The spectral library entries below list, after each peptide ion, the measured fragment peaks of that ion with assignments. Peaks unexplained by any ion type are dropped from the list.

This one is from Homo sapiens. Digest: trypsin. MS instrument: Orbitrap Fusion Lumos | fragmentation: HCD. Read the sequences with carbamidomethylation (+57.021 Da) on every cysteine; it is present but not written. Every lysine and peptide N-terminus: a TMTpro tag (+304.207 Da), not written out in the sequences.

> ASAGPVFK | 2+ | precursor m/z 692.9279
[305.214, 501] tag ion, [348.257, 314] a1, [376.252, 767] b1, [451.320, 995] y1
[463.284, 543] b2, [506.326, 177] a3, [534.321, 754] b3, [591.342, 735] b4
[598.389, 1000] y2, [759.469, 328] a6, [787.463, 835] b6, [794.510, 866] y4
[851.532, 997] y5, [906.539, 190] a7, [922.568, 385] y6, [934.533, 618] b7
[1009.599, 769] y7
ID confidence: very high

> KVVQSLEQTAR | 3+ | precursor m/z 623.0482
[175.119, 1000] y1, [305.215, 432] tag ion, [369.262, 547] b1^2, [418.797, 453] b2^2
[468.331, 518] b3^2, [475.263, 639] y4, [532.361, 381] b4^2, [575.877, 380] b5^2
[696.940, 410] b7^2, [697.441, 506] b7^2 13C, [804.421, 461] y7, [932.480, 652] y8
[1031.548, 544] y9, [1130.616, 598] y10, [1131.619, 617] y10 13C
ID confidence: very high

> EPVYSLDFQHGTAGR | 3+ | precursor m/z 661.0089
[110.071, 261] imm(H), [120.081, 231] imm(F), [136.076, 631] imm(Y), [299.656, 278] y6^2
[434.257, 966] b1, [461.246, 693] y5, [531.310, 259] b2, [598.305, 675] y6
[602.383, 153] a3, [630.378, 1000] b3, [726.363, 264] y7, [793.442, 314] b4
[862.463, 227] b5-H2O, [873.432, 315] y8, [880.474, 229] b5, [988.459, 364] y9
[1101.543, 142] y10, [1108.585, 200] b7, [1188.574, 196] y11, [1189.577, 226] y11 13C
[1351.640, 121] y12, [1352.642, 194] y12 13C
ID confidence: very high

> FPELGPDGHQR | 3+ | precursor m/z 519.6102
[120.081, 197] imm(F), [175.119, 99] y1, [199.108, 34] int(PE-CO), [213.087, 33] int(PD)
[227.103, 74] int(PE), [249.133, 47] y4^2, [270.108, 42] int(GPD), [303.177, 88] y2
[305.215, 87] tag ion, [346.167, 50] y6-H2O^2, [355.172, 228] y6^2, [383.683, 189] y7^2
[424.288, 129] a1, [440.236, 49] y3, [452.283, 1000] b1, [497.258, 490] y4
[595.258, 39] y5-NH3, [612.285, 272] y5, [650.384, 130] a3, [678.378, 838] b3
[709.338, 298] y6, [749.333, 44] y7-NH3, [766.359, 490] y7, [791.463, 62] b4
[848.484, 63] b5, [879.443, 142] y8
ID confidence: very high

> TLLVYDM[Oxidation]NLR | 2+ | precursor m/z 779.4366
[175.119, 54] y1, [305.214, 32] tag ion, [406.262, 71] b1, [485.283, 218] y4-CH4SO
[519.347, 63] b2, [549.281, 59] y4, [632.431, 112] b3, [731.499, 119] b4
[747.436, 1000] p-CH4SO^2, [763.373, 26] y6-CH4SO, [862.442, 38] y7-CH4SO, [894.563, 32] b5
[975.526, 39] y8-CH4SO, [1009.590, 110] b6, [1088.610, 53] y9-CH4SO
ID confidence: very high

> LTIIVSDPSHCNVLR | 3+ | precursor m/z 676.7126
[110.071, 109] imm(H), [175.119, 119] y1, [288.203, 32] y2, [399.706, 270] y6^2
[418.299, 132] b1, [443.222, 116] y7^2, [482.743, 41] y8-H2O^2, [491.748, 385] y8^2
[501.314, 66] y4, [501.337, 82] b2-H2O, [519.347, 367] b2, [549.262, 31] y9^2
[592.778, 44] y10^2, [604.436, 70] a3, [614.420, 112] b3-H2O, [632.431, 856] b3
[661.345, 290] y5, [695.293, 40] int(PSHCNV), [717.519, 32] a4, [745.515, 533] b4
[798.404, 167] y6, [844.583, 101] b5, [885.436, 205] y7, [931.615, 35] b6
[964.477, 39] y8-H2O, [965.464, 62] y8-NH3, [982.488, 1000] y8, [1046.642, 181] b7
[1097.514, 100] y9, [1184.547, 293] y10, [1283.616, 168] y11, [1396.698, 54] y12
ID confidence: very high